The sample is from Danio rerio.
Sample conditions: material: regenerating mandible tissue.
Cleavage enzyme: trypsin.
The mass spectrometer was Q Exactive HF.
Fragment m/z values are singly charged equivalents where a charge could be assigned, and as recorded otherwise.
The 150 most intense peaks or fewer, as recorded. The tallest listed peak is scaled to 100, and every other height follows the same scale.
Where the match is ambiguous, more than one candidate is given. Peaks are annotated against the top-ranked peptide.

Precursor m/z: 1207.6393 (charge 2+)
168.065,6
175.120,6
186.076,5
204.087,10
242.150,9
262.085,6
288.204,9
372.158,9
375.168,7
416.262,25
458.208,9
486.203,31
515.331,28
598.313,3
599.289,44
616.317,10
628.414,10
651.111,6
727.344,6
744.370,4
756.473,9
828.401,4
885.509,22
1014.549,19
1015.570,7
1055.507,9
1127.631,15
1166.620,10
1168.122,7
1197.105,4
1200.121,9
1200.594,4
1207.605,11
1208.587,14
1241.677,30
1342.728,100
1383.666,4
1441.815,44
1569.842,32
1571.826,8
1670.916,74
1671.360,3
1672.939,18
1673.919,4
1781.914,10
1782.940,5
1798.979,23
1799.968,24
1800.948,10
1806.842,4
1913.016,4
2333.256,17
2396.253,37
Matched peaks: y1 +R (175.120); y2 +L (288.204); y3 +Q (416.262); y4 +V (515.331); y5 +I (628.414); y6 +Q (756.473); y7 +E (885.509); y8 +E (1014.549); y9 +L (1127.631); y10 +N (1241.677); y11 +T (1342.728); y12 +V (1441.815); y13 +Q (1569.842); y14 +T (1670.916); y15 +Q (1798.979); b2 +QL (242.150); b5 +M(ox)NL (616.317); b6 +Q (744.370); y15-NH3 (1781.914); b3-NH3 (372.158); b4-NH3 (486.203); b5-H2O (598.313); b5-NH3 (599.289); b6-NH3 (727.344); b7-NH3 (828.401); b9-NH3 (1055.507); internal-M(ox)N (262.085); internal-LM(ox)N (375.168); y15 isotope (1799.968)
ID: QLM(ox)NLQTQVTNLEEQIVQLR
Est. probability: 0.99
Lower-ranked matches: none in contention
Modified residues: oxidation on M3
Monoisotopic mass: 2413.2635 Da
Error: +0.2 ppm
Share of listed intensity explained: 74%
Bond coverage: 16 of 19
Protein: Keratin 15 (krt15, B0UYS0)
Protein's organism: Danio rerio
Measured neutral mass: 2413.264 Da
Order not fixed by the main ion series: Q1-L2, M3-L5